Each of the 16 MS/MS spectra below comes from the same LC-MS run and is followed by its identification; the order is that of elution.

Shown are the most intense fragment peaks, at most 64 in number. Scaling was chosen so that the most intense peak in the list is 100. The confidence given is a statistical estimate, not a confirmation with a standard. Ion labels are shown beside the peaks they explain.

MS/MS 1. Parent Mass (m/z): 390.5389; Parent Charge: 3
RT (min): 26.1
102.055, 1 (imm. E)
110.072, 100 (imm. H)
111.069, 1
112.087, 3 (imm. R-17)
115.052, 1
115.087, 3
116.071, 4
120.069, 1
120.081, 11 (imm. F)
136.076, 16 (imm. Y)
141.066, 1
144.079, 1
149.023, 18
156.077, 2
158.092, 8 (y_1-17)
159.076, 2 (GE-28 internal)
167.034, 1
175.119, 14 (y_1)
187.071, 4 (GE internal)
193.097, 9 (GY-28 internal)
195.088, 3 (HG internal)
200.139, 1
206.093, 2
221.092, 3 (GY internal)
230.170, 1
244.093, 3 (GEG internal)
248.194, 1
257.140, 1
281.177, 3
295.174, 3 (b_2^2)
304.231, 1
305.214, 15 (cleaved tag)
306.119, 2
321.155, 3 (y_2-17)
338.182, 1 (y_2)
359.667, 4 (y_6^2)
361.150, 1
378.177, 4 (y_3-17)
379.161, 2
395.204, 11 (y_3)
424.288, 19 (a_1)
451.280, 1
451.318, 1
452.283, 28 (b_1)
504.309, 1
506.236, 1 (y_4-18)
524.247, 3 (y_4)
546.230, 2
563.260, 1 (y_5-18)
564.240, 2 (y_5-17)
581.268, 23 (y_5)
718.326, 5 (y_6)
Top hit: (tmtpro)-FHGEGYR
Match probability: 0.99
Calculated monoisotopic mass: 1168.5950 Da
Error: -0.1 ppm
Matched intensity: 84%
Backbone bonds with an ion: 6 of 6
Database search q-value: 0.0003
Order not shown by the fragments: none

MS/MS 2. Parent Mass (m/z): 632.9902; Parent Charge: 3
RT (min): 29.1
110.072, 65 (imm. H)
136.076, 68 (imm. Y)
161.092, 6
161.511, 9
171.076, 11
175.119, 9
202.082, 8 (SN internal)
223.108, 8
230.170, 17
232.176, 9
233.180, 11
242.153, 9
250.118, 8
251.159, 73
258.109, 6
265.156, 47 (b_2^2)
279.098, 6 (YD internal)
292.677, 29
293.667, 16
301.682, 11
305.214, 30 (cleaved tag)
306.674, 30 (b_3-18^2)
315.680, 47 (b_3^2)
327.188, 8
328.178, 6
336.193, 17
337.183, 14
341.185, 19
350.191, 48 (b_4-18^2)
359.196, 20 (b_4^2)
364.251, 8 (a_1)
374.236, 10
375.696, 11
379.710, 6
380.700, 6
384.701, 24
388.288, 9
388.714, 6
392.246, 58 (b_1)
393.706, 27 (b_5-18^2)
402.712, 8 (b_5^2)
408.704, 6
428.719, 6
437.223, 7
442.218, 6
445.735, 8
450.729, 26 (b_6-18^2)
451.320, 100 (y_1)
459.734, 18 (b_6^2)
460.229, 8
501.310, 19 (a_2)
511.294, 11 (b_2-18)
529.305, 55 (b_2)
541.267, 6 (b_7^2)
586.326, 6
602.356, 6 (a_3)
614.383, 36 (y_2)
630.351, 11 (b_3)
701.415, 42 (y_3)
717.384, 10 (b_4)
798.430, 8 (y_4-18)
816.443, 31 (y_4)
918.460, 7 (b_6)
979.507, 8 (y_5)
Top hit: (tmtpro)-SHTSSNYDSYK(tmtpro)
Match probability: 0.99
Calculated monoisotopic mass: 1895.9511 Da
Error: -1.2 ppm
Matched intensity: 67%
Backbone bonds with an ion: 10 of 10
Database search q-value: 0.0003
Order not shown by the fragments: none

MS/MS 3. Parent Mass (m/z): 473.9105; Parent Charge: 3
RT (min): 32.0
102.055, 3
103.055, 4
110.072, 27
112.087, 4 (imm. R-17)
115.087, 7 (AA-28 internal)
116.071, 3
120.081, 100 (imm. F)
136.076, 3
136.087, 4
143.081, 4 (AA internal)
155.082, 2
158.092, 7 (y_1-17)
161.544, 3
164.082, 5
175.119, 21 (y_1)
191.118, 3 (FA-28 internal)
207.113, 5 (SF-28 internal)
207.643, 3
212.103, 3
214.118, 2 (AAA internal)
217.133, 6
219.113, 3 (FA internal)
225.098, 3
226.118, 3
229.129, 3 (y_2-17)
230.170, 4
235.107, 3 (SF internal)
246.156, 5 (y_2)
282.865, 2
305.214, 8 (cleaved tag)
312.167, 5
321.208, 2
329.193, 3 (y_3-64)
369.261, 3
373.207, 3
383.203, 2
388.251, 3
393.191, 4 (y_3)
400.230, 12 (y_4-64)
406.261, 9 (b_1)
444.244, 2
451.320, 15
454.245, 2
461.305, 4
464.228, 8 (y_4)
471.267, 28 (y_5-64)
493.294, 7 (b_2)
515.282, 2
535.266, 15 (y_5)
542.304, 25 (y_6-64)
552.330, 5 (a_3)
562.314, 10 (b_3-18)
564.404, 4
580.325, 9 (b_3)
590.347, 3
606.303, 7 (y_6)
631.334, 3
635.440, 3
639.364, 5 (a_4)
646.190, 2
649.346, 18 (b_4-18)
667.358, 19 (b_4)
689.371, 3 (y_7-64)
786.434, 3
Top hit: (tmtpro)-TSSSFAAAM(ox)AR
Match probability: 0.99
Calculated monoisotopic mass: 1418.7149 Da
Error: -3.6 ppm
Matched intensity: 72%
Backbone bonds with an ion: 10 of 10
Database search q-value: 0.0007
Order not shown by the fragments: none

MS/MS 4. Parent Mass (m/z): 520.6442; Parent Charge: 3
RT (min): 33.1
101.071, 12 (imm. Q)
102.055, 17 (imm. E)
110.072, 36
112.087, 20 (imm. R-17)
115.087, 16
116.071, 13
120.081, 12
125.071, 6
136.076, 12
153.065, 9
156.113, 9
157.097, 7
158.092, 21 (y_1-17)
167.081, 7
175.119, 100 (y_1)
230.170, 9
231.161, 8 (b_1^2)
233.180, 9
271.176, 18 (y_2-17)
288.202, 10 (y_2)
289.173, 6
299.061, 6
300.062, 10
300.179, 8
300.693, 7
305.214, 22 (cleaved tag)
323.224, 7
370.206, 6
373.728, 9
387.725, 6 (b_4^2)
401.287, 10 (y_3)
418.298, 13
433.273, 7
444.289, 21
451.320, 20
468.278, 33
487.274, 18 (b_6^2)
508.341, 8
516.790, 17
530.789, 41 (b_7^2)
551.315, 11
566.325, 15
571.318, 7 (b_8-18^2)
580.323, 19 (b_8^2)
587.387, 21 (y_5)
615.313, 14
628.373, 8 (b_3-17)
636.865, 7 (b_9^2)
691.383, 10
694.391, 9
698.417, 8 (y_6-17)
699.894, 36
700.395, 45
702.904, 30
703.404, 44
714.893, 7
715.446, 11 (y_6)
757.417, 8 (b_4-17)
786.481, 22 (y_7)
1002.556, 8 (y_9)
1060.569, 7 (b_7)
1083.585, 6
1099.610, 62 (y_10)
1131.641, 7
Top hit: (tmtpro)-RPSEAQSVILR
Match probability: 0.99
Calculated monoisotopic mass: 1558.9116 Da
Error: -0.5 ppm
Matched intensity: 47%
Backbone bonds with an ion: 9 of 10
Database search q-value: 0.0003
Order not shown by the fragments: S3-E4

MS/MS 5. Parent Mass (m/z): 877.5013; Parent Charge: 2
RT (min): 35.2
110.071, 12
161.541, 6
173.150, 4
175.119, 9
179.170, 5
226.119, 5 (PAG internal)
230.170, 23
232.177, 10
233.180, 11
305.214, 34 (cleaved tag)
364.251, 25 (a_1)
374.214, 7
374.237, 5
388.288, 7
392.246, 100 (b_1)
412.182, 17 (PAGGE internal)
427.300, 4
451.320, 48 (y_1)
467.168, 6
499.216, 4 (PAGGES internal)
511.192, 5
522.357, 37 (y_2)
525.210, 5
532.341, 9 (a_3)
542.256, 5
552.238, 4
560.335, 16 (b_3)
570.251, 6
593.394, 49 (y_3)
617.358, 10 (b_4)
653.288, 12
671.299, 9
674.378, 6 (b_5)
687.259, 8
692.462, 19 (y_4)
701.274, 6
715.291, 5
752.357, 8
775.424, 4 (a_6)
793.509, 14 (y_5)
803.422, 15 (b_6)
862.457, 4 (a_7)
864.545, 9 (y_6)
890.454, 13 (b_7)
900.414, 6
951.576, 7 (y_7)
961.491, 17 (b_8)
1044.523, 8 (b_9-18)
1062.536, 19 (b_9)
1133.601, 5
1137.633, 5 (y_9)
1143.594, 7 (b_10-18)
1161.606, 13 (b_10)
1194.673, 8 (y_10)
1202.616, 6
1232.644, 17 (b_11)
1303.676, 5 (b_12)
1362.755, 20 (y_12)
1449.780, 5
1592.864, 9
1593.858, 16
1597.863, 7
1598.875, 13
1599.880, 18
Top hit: (tmtpro)-SPAGGESATVAAK(tmtpro)
Match probability: 0.99
Calculated monoisotopic mass: 1752.9867 Da
Error: +0.8 ppm
Matched intensity: 68%
Backbone bonds with an ion: 11 of 12
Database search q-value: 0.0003
Order not shown by the fragments: P2-A3

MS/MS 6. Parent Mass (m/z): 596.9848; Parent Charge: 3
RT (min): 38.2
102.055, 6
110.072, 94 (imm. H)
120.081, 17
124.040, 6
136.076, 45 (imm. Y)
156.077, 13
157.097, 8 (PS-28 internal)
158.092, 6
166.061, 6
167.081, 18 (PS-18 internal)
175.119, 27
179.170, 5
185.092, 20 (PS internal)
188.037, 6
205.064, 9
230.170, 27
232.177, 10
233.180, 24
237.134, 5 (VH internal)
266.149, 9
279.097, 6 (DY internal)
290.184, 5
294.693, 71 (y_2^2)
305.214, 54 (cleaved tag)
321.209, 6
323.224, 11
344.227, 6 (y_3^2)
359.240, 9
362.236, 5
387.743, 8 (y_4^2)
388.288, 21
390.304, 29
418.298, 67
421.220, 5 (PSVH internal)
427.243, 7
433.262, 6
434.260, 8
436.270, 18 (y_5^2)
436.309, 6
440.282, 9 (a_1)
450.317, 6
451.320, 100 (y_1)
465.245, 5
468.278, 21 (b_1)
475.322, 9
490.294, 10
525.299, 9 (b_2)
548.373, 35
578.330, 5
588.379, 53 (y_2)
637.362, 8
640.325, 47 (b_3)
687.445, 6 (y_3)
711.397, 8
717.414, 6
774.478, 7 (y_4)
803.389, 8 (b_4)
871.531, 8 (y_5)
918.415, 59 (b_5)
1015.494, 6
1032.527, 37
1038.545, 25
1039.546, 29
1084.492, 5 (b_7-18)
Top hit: (tmtpro)-YGDYDPSVHK(tmtpro)
Match probability: 0.99
Calculated monoisotopic mass: 1787.9339 Da
Error: -0.8 ppm
Matched intensity: 56%
Backbone bonds with an ion: 9 of 9
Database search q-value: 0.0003
Order not shown by the fragments: none

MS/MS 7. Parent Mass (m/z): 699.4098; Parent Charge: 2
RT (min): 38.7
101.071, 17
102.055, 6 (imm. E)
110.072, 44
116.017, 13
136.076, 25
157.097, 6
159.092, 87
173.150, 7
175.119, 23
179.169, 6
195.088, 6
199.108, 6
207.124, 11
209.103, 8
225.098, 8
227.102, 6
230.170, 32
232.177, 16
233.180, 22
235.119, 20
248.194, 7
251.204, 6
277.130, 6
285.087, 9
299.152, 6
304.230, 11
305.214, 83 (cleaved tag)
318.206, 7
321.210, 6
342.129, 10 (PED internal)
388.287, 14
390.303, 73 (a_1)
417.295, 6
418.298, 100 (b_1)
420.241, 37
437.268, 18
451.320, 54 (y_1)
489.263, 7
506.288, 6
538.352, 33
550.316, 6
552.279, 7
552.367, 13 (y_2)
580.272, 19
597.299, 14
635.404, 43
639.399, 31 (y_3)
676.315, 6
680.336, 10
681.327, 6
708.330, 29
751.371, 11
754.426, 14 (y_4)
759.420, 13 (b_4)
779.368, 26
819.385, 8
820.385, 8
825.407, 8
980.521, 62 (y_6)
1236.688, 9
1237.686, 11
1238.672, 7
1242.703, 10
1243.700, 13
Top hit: (tmtpro)-LPEDSTK(tmtpro)
Match probability: 0.98
Calculated monoisotopic mass: 1396.8059 Da
Error: -0.6 ppm
Matched intensity: 37%
Backbone bonds with an ion: 5 of 6
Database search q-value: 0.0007
Order not shown by the fragments: P2-E3

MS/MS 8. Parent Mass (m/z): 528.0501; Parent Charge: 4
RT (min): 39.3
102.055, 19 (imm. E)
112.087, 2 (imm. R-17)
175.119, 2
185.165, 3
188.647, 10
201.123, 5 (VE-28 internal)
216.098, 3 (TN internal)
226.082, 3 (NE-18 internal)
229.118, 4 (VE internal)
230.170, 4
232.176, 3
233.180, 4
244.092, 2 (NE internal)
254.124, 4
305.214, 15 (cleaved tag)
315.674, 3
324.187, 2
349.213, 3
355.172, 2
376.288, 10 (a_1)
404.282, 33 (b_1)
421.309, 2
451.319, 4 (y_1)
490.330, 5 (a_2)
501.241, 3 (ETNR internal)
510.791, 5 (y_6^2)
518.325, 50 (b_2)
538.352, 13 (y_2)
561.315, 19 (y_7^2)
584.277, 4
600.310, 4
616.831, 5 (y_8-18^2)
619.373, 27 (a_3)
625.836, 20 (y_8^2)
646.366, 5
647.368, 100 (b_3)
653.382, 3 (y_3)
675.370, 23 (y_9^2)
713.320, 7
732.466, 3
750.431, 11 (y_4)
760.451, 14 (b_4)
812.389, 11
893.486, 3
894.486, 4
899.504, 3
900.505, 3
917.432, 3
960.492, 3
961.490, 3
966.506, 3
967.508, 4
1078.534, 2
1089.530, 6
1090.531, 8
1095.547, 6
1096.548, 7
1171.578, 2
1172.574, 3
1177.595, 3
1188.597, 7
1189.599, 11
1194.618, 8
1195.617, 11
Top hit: (tmtpro)-VNEIVETNRPDSK(tmtpro)
Match probability: 0.99
Calculated monoisotopic mass: 2108.1723 Da
Error: -0.5 ppm
Matched intensity: 69%
Backbone bonds with an ion: 11 of 12
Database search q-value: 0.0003
Order not shown by the fragments: N8-R9

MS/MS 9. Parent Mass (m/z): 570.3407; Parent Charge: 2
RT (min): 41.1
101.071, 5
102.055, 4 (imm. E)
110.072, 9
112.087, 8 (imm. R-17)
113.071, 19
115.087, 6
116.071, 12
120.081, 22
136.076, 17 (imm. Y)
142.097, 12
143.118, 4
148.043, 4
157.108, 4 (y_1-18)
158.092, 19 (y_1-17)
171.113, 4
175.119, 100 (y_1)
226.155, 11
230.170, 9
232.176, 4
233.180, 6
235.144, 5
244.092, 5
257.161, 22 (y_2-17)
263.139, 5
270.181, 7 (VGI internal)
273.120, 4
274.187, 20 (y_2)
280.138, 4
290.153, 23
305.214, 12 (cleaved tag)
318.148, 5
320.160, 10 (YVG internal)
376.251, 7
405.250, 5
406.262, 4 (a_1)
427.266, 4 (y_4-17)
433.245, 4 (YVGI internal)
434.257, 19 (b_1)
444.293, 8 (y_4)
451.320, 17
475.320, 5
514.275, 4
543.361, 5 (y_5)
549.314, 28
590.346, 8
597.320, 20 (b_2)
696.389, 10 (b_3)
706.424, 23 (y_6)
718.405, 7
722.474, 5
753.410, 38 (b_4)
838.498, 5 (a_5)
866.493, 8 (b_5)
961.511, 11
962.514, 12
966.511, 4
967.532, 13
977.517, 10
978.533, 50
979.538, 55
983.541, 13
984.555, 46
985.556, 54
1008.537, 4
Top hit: (tmtpro)-EYVGIVR
Match probability: 0.99
Calculated monoisotopic mass: 1138.6671 Da
Error: -0.2 ppm
Matched intensity: 41%
Backbone bonds with an ion: 6 of 6
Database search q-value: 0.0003
Order not shown by the fragments: none

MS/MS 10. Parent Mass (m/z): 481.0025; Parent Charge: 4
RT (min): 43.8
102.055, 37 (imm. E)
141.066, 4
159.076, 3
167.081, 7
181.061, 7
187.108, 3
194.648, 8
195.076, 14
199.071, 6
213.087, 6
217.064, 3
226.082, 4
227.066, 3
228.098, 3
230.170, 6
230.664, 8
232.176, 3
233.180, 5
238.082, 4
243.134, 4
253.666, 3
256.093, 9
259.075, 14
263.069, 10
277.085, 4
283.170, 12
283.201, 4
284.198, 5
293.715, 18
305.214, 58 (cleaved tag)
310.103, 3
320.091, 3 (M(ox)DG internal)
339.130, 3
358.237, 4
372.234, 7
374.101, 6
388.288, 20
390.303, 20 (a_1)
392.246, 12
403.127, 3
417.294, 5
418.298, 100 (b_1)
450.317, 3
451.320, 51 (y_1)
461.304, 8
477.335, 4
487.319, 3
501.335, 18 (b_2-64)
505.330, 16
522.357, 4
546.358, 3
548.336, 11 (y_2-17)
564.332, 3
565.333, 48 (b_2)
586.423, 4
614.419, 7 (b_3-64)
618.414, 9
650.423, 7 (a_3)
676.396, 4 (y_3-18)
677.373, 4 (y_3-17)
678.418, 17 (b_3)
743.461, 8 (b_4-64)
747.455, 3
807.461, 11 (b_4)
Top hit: (tmtpro)-LM(ox)IEM(ox)DGTENK(tmtpro)
Match probability: 0.99
Calculated monoisotopic mass: 1919.9829 Da
Error: -1.1 ppm
Matched intensity: 57%
Backbone bonds with an ion: 5 of 10
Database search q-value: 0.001
Order not shown by the fragments: M5-N10

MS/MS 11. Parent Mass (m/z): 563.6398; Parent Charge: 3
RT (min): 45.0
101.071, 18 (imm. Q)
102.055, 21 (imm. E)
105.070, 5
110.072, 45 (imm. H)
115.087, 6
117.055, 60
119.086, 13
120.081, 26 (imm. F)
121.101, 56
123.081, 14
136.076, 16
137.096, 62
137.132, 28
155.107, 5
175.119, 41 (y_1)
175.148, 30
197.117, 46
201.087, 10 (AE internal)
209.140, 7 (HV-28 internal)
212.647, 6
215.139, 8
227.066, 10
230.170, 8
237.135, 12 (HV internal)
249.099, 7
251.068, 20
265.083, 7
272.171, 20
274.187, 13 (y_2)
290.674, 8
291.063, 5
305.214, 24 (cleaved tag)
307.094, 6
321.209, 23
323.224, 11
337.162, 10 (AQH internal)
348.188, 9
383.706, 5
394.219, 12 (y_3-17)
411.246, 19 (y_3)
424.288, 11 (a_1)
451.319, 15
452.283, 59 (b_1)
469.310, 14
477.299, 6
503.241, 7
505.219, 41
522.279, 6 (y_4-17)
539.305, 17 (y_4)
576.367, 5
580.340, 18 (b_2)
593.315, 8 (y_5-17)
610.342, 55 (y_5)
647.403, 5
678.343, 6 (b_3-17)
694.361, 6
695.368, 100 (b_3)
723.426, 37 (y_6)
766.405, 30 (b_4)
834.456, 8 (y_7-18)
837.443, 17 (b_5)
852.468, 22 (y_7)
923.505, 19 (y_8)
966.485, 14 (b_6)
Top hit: (tmtpro)-FQDAAELAQHVR
Match probability: 0.99
Calculated monoisotopic mass: 1687.8967 Da
Error: +0.5 ppm
Matched intensity: 53%
Backbone bonds with an ion: 11 of 11
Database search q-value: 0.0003
Order not shown by the fragments: none

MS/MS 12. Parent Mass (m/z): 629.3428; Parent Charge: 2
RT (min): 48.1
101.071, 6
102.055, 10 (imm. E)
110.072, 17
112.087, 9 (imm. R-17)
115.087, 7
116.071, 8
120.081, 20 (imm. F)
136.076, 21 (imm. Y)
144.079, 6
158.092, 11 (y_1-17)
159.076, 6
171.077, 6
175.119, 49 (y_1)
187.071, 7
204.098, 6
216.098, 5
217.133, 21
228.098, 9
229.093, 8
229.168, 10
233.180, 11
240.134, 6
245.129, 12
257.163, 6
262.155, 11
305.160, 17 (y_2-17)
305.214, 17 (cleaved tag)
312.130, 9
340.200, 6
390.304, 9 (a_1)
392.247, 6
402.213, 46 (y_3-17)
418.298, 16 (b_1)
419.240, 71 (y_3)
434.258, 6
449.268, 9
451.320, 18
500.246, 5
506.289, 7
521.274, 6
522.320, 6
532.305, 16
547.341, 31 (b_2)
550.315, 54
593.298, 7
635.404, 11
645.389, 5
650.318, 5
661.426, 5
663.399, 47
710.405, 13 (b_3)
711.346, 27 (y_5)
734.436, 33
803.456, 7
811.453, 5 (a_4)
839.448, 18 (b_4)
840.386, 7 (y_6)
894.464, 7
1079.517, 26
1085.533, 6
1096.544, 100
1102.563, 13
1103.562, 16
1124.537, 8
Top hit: (tmtpro)-IEYEPFR
Match probability: 0.98
Calculated monoisotopic mass: 1256.6726 Da
Error: -1.2 ppm
Matched intensity: 39%
Backbone bonds with an ion: 5 of 6
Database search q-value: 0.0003
Order not shown by the fragments: P5-F6

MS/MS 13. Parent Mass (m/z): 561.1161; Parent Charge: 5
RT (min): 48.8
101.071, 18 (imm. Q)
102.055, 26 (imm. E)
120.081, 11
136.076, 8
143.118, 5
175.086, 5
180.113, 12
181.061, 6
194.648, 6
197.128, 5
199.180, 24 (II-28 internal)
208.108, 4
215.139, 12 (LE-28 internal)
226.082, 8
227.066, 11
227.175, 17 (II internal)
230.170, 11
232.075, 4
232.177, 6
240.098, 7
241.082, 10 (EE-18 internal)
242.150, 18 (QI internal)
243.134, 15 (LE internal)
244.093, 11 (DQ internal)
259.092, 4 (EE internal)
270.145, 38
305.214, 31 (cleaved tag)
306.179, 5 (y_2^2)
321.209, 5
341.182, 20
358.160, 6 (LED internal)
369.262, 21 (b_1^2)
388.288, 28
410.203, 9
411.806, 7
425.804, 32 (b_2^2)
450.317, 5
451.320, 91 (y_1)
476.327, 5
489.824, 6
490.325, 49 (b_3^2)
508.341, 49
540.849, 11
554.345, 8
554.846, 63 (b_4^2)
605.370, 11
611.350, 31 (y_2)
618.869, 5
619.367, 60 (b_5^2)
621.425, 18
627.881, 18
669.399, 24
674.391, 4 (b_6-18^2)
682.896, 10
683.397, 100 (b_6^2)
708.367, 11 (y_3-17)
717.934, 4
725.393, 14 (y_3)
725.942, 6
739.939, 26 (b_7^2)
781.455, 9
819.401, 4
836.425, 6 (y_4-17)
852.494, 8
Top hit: (tmtpro)-K(tmtpro)LEEEQIILEDQNC(cam)K(tmtpro)
Match probability: 0.99
Calculated monoisotopic mass: 2800.5462 Da
Error: -0.8 ppm
Matched intensity: 63%
Backbone bonds with an ion: 10 of 14
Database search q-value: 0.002
Order not shown by the fragments: I8-Q12

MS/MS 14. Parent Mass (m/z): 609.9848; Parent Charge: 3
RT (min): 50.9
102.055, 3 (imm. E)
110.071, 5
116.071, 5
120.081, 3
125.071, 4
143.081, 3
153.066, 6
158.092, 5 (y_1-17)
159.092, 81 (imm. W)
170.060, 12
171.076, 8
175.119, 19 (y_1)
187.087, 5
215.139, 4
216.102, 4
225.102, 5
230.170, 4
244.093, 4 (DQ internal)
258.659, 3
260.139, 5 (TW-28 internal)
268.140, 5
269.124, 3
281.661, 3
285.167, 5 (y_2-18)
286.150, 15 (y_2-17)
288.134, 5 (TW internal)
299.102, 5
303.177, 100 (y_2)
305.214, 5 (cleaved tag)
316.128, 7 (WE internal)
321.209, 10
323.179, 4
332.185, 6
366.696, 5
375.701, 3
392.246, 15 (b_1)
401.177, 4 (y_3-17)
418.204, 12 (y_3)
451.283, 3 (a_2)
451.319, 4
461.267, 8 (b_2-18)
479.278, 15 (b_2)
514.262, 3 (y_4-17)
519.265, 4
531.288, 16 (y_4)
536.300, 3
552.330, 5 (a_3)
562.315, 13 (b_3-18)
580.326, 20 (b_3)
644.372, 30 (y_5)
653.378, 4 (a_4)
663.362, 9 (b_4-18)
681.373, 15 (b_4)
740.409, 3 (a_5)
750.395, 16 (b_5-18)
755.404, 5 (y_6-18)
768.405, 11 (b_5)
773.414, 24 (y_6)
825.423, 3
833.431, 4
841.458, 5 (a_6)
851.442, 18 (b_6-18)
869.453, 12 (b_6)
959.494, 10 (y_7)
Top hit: (tmtpro)-SSTTSTWELLDQR
Match probability: 0.99
Calculated monoisotopic mass: 1826.9335 Da
Error: -0.5 ppm
Matched intensity: 80%
Backbone bonds with an ion: 12 of 12
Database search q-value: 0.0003
Order not shown by the fragments: none

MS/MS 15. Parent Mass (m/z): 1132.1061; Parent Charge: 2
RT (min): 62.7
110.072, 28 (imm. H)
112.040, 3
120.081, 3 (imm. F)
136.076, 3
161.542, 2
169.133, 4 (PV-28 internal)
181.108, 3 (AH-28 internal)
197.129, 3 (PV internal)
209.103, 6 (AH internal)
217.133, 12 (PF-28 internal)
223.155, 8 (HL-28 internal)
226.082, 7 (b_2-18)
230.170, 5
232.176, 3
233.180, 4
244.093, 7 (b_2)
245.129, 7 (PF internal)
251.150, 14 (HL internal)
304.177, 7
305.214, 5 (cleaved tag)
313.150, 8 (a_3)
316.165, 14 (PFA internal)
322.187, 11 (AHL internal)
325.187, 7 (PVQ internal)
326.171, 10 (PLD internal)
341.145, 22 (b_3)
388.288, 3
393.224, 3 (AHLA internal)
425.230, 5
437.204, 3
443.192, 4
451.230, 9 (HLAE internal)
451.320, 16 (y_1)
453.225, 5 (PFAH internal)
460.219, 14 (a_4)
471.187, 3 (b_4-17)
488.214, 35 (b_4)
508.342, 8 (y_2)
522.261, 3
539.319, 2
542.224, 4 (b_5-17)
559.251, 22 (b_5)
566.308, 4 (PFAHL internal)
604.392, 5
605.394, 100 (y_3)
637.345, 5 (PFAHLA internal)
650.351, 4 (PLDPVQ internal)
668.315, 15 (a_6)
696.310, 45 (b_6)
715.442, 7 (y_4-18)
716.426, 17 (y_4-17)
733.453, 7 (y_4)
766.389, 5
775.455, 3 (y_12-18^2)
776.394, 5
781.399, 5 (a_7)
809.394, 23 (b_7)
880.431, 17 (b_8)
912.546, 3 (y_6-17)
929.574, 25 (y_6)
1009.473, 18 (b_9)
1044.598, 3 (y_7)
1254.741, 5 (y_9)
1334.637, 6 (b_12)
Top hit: (ac)-SNPFAHLAEPLDPVQPGK(tmtpro)
Match probability: 0.99
Calculated monoisotopic mass: 2262.1969 Da
Error: +0.3 ppm
Matched intensity: 91%
Backbone bonds with an ion: 14 of 17
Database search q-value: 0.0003
Order not shown by the fragments: S1-N2, P10-L11, P13-V14

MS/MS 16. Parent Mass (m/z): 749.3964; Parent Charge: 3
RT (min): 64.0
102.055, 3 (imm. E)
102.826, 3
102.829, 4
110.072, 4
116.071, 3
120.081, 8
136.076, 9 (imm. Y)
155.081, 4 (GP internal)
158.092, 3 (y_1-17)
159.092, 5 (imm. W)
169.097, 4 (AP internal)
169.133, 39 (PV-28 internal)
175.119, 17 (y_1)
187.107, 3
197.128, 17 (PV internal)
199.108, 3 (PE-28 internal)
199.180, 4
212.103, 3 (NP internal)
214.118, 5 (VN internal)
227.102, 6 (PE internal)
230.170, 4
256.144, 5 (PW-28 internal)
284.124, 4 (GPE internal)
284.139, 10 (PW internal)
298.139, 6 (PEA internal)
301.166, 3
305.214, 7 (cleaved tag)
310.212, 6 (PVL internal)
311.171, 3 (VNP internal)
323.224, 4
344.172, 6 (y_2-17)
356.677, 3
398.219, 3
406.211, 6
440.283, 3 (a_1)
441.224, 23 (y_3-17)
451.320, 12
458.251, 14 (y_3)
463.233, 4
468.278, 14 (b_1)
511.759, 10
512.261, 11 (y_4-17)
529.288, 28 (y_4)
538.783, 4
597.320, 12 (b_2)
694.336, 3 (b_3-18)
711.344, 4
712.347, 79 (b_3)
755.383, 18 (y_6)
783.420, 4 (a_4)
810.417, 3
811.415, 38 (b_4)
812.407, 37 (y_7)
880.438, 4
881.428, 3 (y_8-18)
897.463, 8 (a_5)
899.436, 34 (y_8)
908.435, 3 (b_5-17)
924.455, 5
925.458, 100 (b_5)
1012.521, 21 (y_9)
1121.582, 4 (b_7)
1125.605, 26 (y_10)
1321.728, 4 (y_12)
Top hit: (tmtpro)-YEDVNPVLLSGPEAPWR
Match probability: 0.99
Calculated monoisotopic mass: 2245.1704 Da
Error: -1.3 ppm
Matched intensity: 87%
Backbone bonds with an ion: 13 of 16
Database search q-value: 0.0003
Order not shown by the fragments: P6-V7, P12-E13, P15-W16

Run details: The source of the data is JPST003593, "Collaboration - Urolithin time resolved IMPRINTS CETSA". Species sampled: Homo sapiens. Time-resolved IMPRINTS-CETSA was used to profile changes in protein thermal stability and abundance in HEK293 cells treated with urolithin. Cells from three biological replicates treated with DMSO or urolithin for 30 min, 2 h, 6 h and 12 h were heated and multiplexed with TMT16 labels, and each multiplex was fractionated before LC-MS. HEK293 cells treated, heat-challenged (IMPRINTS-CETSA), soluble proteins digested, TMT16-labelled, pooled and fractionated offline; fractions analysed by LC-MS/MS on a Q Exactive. Sample conditions: strain: HEK293; material: cells; fraction: 8. Proteins were proteolysed with trypsin. Fragment spectra were generated by HCD and measured on Q Exactive.